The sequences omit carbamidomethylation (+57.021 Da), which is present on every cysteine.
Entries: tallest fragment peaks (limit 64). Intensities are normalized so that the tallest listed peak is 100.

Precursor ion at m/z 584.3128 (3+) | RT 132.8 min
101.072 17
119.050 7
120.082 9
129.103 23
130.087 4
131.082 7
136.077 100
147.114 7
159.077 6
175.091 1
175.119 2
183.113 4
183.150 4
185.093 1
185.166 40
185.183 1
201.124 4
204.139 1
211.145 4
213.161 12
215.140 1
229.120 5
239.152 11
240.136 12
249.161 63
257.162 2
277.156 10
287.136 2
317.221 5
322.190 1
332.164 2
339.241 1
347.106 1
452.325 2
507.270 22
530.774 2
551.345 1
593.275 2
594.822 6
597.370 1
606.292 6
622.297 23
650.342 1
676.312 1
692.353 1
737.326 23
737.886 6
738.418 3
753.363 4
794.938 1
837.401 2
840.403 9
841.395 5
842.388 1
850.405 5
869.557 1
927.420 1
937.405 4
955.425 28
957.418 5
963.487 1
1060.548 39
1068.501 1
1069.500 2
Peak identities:
y1 +R 175.119
y2 +F 322.190
y4 +GQ 507.270
y5 +D 622.297
y6 +N(+0.98) 737.326
y7 +L 850.405
y8 +L 963.487
y9 +P 1060.548
y9²⁺ 530.774
y10²⁺ +K 594.822
y13²⁺ +SAQ 737.886
b2 +YL 277.156
y11-NH3²⁺ 650.342
a2 249.161
internal SA-CO 131.082
internal SA 159.077
internal LS-H2O 183.113
internal PL-CO 183.150
internal LS 201.124
internal PL 211.145
internal LN(+0.98) 229.120
internal QK 257.162
internal SAQ 287.136
internal KPL 339.241
internal KPLL 452.325
immonium Q 101.072
immonium F 120.082
immonium Y 136.077
Best candidate: YLSAQKPLLN(+0.98)DGQFR, probability 99%
PTMs: deamidation on N10
Error: +6.6 ppm
Bonds covered: 10 of 14
From protein: Carnitine O-palmitoyltransferase 2, mitochondrial (CPT2, P23786)
Protein positions: 64-78
Protein's organism: Homo sapiens
Neutral mass: 1749.917 Da
Order not fixed by the main ion series: Y1-L2, S3-Q5, G12-Q13

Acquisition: Species of origin: Homo sapiens. Experimental condition: material: cell line. Proteins were subjected to digestion with trypsin. The method of fragmentation was HCD.